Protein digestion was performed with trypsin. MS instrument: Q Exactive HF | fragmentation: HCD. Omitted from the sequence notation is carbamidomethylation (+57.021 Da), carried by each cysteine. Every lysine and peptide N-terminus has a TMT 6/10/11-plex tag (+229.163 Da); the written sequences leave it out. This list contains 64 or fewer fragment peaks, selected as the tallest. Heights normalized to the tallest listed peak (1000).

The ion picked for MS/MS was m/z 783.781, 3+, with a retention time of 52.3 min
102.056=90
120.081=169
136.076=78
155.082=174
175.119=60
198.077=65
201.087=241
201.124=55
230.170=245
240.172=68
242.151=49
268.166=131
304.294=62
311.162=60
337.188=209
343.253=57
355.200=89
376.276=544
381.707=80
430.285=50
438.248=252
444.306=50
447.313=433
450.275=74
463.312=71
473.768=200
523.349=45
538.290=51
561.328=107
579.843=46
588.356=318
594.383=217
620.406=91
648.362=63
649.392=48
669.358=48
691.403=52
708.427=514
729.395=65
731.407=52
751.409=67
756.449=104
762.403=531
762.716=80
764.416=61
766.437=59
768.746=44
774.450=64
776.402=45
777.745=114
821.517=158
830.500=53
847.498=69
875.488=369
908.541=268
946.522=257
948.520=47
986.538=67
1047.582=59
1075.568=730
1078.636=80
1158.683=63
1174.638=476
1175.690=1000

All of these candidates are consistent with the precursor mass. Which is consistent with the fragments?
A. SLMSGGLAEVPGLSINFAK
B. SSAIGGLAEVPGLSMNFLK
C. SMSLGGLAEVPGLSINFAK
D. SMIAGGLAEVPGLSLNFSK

(A)
Per candidate, the matched b and y ions number 17 for A, 2 for B, 15 for C and 3 for D.

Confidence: near certain
Peak annotations:
376.28 y1
447.31 y2
594.38 y3
708.43 y4
821.52 y5
908.54 y6
1078.64 y8
1175.69 y9
588.36 y9++
430.29 b2
561.33 b3
648.36 b4
762.40 b6
875.49 b7
946.52 b8
1075.57 b9
1174.64 b10
691.40 y4-NH3
1158.68 y9-NH3
579.84 y9-NH3++
847.50 a7
155.08 int PG
201.09 int AE
201.12 int LS
242.15 int GLA
268.17 int PGL
355.20 int PGLS
102.06 E immonium
120.08 F immonium
230.17 tag ion